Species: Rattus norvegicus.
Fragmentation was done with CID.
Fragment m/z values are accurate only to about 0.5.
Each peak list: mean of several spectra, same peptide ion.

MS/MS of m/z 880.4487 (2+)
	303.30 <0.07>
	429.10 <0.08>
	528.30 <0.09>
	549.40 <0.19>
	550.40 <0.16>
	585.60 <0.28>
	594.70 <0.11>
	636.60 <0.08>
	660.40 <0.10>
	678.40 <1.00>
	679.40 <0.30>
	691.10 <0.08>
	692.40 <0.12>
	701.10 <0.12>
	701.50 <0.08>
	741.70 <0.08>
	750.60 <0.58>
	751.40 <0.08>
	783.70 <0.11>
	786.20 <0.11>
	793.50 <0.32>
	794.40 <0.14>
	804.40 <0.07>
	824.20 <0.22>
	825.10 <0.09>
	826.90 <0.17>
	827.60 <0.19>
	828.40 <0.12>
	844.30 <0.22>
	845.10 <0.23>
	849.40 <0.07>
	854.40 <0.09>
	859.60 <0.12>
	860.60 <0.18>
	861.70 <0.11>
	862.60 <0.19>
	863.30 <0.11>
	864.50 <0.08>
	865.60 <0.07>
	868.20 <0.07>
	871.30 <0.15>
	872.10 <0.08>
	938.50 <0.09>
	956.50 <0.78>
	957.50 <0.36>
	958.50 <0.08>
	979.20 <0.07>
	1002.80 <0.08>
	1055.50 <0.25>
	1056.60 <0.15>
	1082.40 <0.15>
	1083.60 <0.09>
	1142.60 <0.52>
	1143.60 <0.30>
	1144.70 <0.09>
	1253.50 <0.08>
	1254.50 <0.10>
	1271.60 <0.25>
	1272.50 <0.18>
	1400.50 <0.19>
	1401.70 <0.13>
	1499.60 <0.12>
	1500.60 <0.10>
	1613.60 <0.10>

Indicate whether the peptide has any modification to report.
No, there is none to report.

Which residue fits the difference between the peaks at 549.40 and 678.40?
For a gap of 129.00, the match is glutamate (E), with residue mass 129.04.

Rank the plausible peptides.
#1 IFVEESVYDEFVRK (confidence 99%)

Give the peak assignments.
y2 303.30 | y8^2+ 528.30 | y4 549.40 | y10^2+ 636.60 | y5-H2O 660.40 | y5 678.40 | y5 13C 679.40 | y11^2+ 701.10 | y12^2+ 750.60 | y6 793.50 | y6 13C 794.40 | b7 804.40 | y13^2+ 824.20 | parent-H2O^2+ 871.30 | y7-H2O 938.50 | y7 956.50 | y7 13C 957.50 | y8 1055.50 | y8 13C 1056.60 | b9 1082.40 | b9 13C 1083.60 | y9 1142.60 | y9 13C 1143.60 | y10-H2O 1253.50 | y10 1271.60 | y10 13C 1272.50 | y12 1499.60 | y12 13C 1500.60

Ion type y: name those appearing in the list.
y2, y4, y5, y6, y7, y8, y9, y10, y11, y12 and y13.

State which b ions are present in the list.
b7 and b9.